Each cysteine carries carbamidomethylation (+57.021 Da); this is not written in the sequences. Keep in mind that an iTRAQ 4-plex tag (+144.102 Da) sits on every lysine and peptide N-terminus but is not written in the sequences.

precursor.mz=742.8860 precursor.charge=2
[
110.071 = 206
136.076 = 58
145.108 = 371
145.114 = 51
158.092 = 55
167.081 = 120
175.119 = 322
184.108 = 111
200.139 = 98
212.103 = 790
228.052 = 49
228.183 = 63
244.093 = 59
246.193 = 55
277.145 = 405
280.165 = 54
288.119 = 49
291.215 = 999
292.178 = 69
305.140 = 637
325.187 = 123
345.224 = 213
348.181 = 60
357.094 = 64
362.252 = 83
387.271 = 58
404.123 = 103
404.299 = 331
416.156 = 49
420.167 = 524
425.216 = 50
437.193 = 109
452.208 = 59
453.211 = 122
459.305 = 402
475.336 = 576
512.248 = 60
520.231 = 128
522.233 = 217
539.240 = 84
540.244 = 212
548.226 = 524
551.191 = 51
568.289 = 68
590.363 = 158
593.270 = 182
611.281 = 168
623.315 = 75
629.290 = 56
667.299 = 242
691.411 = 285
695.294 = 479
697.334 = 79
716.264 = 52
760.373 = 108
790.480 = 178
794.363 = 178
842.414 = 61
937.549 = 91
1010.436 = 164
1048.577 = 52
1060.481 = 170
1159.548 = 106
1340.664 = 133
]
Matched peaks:
| m/z | ion |
|---|---|
| 291.215 | y1 +K |
| 404.299 | y2 +L |
| 475.336 | y3 +A |
| 590.363 | y4 +D |
| 691.411 | y5 +T |
| 790.480 | y6 +V |
| 937.549 | y7 +F |
| 305.140 | b1 +C |
| 420.167 | b2 +D |
| 548.226 | b3 +Q |
| 695.294 | b4 +F |
| 794.363 | b5 +V |
| 1010.436 | b7 +TD |
| 387.271 | y2-NH3 |
| 1048.577 | y8-NH3 |
| 277.145 | a1 |
| 520.231 | a3 |
| 667.299 | a4 |
| 244.093 | int. DQ |
| 288.119 | int. TDA |
| 145.108 | intact tag |
Best hit: CDQFVTDALK
Posterior probability: 0.99
Competing matches: none in contention
Monoisotopic mass: 1483.7585 Da; Error: -0.7 ppm; Explained intensity: 54%; From protein: Izumo sperm-egg fusion protein 1 (Izumo1, Q9D9J7); Protein positions: 25-34; Organism: Mus musculus; Measured neutral mass: 1483.757 Da; Residues whose order the peaks leave open: none

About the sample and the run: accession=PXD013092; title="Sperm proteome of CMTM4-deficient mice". Organism(s): Mus musculus. Digestion was done with trypsin. The measurements were made on Q Exactive.